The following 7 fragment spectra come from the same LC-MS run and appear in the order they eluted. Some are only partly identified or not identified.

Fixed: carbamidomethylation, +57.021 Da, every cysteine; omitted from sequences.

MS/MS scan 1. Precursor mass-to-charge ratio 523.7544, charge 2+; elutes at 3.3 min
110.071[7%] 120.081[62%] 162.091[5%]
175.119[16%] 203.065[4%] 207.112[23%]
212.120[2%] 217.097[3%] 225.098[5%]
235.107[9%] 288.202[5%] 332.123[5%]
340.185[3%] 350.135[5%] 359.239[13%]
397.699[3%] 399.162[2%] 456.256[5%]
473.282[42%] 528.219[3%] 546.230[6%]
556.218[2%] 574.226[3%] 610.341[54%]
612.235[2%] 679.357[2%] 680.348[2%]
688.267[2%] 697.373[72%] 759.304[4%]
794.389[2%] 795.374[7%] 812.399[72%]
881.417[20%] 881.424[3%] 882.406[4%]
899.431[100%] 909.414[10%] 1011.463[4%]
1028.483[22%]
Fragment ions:
175.12 y1 +R
288.20 y2 +L
359.24 y3 +A
473.28 y4 +N
610.34 y5 +H
697.37 y6 +S
812.40 y7 +D
899.43 y8 +S
235.11 b2 +FS
350.14 b3 +D
574.23 b5 +SH
688.27 b6 +N
759.30 b7 +A
456.26 y4-NH3
679.36 y6-H2O
680.35 y6-NH3
340.19 y6-H2O^2
794.39 y7-H2O
795.37 y7-NH3
397.70 y7-H2O^2
881.42 y8-H2O
882.41 y8-NH3
217.10 b2-H2O
332.12 b3-H2O
556.22 b5-H2O
207.11 a2
546.23 a5
203.07 internal SD
225.10 internal SH
110.07 H immonium
120.08 F immonium
Assignment: FSDSHNALR
Confidence: confident, 99%

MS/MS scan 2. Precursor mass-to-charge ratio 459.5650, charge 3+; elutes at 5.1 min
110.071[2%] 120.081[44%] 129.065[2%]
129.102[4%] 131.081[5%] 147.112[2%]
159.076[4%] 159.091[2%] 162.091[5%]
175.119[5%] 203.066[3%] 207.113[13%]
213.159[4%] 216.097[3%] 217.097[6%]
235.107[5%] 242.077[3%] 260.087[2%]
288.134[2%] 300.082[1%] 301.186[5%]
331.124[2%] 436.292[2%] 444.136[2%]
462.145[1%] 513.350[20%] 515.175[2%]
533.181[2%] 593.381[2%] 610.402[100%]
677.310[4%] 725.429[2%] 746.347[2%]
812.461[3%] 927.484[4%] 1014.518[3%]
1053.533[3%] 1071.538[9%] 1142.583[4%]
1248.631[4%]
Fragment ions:
175.12 y1 +R
513.35 y4 +PLK
610.40 y5 +P
725.43 y6 +D
812.46 y7 +S
927.48 y8 +D
1142.58 y11 +TGG
235.11 b2 +FS
593.38 y5-NH3
217.10 b2-H2O
207.11 a2
131.08 internal TG-CO
159.08 internal TG
203.07 internal DS
216.10 internal TGG
242.08 internal GDS-H2O
260.09 internal GDS
331.12 internal TGGD
436.29 internal PPLK
120.08 F immonium
Assignment: FSTGGDSDPPLKR
Confidence: confident, 99%

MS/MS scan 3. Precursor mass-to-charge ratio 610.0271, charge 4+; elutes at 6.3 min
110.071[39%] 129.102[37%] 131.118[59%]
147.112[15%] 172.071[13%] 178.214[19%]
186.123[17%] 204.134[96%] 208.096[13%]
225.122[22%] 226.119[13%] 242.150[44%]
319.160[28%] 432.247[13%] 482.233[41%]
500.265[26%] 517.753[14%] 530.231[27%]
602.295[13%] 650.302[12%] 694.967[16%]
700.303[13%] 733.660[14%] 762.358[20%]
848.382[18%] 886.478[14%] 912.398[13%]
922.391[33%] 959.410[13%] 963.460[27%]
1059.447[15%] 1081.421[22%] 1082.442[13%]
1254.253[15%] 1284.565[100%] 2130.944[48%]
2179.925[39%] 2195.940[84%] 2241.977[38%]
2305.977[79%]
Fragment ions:
147.11 y1 +K
204.13 y2 +G
319.16 y3 +D
432.25 y4 +L
762.36 y7 +NSE
922.39 y8 +C
1059.45 y9 +H
530.23 y9^2
1284.57 y11 +PQ
2195.94 y19
242.15 b2 +LQ
129.10 y1-H2O
186.12 y2-H2O
2305.98 y20-H2O
225.12 b2-NH3
172.07 internal NG
226.12 internal PQ
110.07 H immonium
Assignment: LQNGDLDHM[+15.9949]IPQHCNSELDGK
Confidence: probable, 90%

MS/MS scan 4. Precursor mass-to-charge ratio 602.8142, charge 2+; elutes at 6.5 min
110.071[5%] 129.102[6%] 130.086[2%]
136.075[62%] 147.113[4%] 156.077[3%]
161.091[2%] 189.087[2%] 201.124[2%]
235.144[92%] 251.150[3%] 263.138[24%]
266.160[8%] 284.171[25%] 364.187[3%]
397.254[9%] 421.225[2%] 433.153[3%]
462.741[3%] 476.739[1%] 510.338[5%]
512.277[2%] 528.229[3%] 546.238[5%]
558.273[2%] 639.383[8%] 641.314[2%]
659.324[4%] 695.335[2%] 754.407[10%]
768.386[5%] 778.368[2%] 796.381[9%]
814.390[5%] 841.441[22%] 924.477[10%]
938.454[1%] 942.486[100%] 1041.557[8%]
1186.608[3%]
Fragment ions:
147.11 y1 +K
284.17 y2 +H
397.25 y3 +L
510.34 y4 +L
639.38 y5 +E
754.41 y6 +D
841.44 y7 +S
421.23 y7^2
942.49 y8 +T
1041.56 y9 +V
263.14 b2 +YV
364.19 b3 +T
129.10 y1-H2O
130.09 y1-NH3
266.16 y2-H2O
924.48 y8-H2O
462.74 y8-H2O^2
512.28 y9-H2O^2
235.14 a2
161.09 internal TS-CO
189.09 internal TS
201.12 internal VT
251.15 internal LH
433.15 internal TSDE
110.07 H immonium
136.08 Y immonium
Assignment: YVTSDELLHK
Confidence: confident, 99%

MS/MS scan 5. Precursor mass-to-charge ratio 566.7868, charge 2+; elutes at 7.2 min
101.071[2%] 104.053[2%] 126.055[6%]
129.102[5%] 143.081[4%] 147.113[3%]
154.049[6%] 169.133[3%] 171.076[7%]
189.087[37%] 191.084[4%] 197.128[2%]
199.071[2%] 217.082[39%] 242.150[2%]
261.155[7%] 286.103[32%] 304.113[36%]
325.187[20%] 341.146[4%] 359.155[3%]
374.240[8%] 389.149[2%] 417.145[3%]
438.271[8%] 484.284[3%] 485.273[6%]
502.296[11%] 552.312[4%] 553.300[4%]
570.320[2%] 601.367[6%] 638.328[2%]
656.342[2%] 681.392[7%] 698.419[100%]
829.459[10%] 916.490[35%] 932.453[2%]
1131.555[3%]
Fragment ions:
147.11 y1 +K
261.16 y2 +N
374.24 y3 +L
502.30 y4 +Q
601.37 y5 +V
698.42 y6 +P
829.46 y7 +M
916.49 y8 +S
217.08 b2 +SE
304.11 b3 +S
129.10 y1-H2O
484.28 y4-H2O
485.27 y4-NH3
681.39 y6-NH3
199.07 b2-H2O
286.10 b3-H2O
417.15 b4-H2O
189.09 a2
169.13 internal PV-CO
197.13 internal PV
242.15 internal QL
325.19 internal PVQ
438.27 internal PVQL
552.31 internal PVQLN
101.07 Q immonium
104.05 M immonium
Assignment: SESMPVQLNK
Confidence: confident, 99%

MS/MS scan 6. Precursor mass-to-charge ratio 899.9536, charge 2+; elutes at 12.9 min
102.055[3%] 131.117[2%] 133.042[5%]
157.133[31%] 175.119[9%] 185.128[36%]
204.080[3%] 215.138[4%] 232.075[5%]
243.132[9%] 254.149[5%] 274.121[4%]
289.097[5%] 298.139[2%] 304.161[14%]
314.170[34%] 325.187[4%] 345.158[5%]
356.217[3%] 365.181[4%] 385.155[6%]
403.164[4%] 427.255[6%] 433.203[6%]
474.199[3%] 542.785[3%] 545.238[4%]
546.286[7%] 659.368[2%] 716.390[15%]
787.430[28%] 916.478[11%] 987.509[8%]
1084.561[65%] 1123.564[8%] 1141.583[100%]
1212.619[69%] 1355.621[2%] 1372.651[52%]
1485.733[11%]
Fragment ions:
175.12 y1 +R
304.16 y2 +E
433.20 y3 +E
546.29 y4 +L
659.37 y5 +L
716.39 y6 +G
787.43 y7 +A
916.48 y8 +E
987.51 y9 +A
1084.56 y10 +P
542.79 y10^2
1141.58 y11 +G
1212.62 y12 +A
1372.65 y13 +C
1485.73 y14 +L
185.13 b2 +AL
314.17 b3 +E
427.26 b4 +L
1123.56 y11-H2O
1355.62 y13-NH3
157.13 a2
204.08 internal CA-CO
215.14 internal LE-CO
232.08 internal CA
243.13 internal LE
274.12 internal LC
289.10 internal CAG
298.14 internal PAE
345.16 internal LCA
356.22 internal LEL
385.16 internal ELC-H2O
403.16 internal ELC
474.20 internal ELCA
102.06 E immonium
133.04 C(cam) immonium
Assignment: ALELCAGPAEAGLLEER
Confidence: confident, 99%

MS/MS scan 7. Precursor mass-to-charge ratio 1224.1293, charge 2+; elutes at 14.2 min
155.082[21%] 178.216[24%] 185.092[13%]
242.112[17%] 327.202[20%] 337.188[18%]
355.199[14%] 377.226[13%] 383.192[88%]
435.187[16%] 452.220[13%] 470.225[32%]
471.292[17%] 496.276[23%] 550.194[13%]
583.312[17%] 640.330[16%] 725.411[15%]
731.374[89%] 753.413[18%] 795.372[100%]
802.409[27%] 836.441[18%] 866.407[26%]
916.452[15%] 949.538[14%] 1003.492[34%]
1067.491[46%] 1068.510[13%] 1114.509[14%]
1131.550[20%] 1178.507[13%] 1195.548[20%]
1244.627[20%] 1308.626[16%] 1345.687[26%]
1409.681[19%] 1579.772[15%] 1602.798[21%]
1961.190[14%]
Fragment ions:
377.23 y3 +MVK
795.37 y7
866.41 y8 +A
1067.49 y10 +SN
1195.55 y11 +Q
1308.63 y12 +L
1409.68 y13 +T
1579.77 y15 +GL
731.37 y7-CH4SO
802.41 y8-CH4SO
916.45 y9-CH4SO
1003.49 y10-CH4SO
1131.55 y11-CH4SO
1178.51 y11-NH3
1244.63 y12-CH4SO
1345.69 y13-CH4SO
242.11 internal SPG
355.20 internal SPGI
383.19 internal PGID
496.28 internal PGIDL
583.31 internal PGIDLS
Assignment: VVSPGIDLSGLTLQSNAPSSM[+15.9949]MVK
Confidence: likely, 75%
Also possible: VVSPGIDLSGLTLQSNAPSSMM[+15.9949]VK, unlikely, 15%
The site of the modification is ambiguous.

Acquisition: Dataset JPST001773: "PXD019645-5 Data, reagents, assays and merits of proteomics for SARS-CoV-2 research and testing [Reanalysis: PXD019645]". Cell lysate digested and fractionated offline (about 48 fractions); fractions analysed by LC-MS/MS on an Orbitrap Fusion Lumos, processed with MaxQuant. Protein cleavage by trypsin. The peptides were measured on Orbitrap Fusion Lumos.